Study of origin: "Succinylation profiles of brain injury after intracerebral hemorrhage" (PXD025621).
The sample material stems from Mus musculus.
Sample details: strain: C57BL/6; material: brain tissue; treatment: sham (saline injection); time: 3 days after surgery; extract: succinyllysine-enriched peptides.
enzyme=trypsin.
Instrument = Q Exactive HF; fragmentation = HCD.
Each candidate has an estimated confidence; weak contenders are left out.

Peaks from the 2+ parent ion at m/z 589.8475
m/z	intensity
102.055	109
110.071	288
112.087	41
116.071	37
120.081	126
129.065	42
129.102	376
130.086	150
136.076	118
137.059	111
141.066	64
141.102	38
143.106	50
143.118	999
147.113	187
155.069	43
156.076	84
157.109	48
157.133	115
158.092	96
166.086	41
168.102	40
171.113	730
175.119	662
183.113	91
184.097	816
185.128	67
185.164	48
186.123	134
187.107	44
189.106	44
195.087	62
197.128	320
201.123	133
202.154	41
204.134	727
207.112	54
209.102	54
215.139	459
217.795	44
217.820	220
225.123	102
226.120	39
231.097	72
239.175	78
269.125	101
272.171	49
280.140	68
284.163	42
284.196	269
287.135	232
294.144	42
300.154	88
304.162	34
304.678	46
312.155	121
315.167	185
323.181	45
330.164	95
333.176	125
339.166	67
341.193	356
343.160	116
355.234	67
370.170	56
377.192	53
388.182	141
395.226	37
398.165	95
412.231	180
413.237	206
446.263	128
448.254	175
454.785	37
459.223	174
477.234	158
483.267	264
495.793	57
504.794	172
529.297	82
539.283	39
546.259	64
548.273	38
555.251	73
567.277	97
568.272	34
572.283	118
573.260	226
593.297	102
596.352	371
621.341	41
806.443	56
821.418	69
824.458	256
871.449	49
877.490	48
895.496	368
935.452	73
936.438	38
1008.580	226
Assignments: 147.113 [y1 +K], 204.134 [y2 +G], 341.193 [y3 +H], 412.231 [y4 +A], 483.267 [y5 +A], 596.352 [y6 +L], 824.458 [y7 +K[+100.0160]], 895.496 [y8 +A], 448.254 [y8^2], 1008.580 [y9 +L], 504.794 [y9^2], 171.113 [b2 +AV], 284.196 [b3 +L], 355.234 [b4 +A], 129.102 [y1-H2O], 130.086 [y1-NH3], 186.123 [y2-H2O], 187.107 [y2-NH3], 323.181 [y3-H2O], 143.118 [a2], 280.140 [internal AAH], 413.237 [internal LAK[+100.0160]], 110.071 [Imm-H]
Peptide candidates: {"AVLAK[+100.0160]LAAHGK": "near certain, 99%"}
Elemental formula: C53H91N15O15 | Calculated mass: 1177.6819 Da | Explained intensity: 45% | Backbone bonds with an ion: 9 of 10 | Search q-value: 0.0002 | Order taken from the database: A1-V2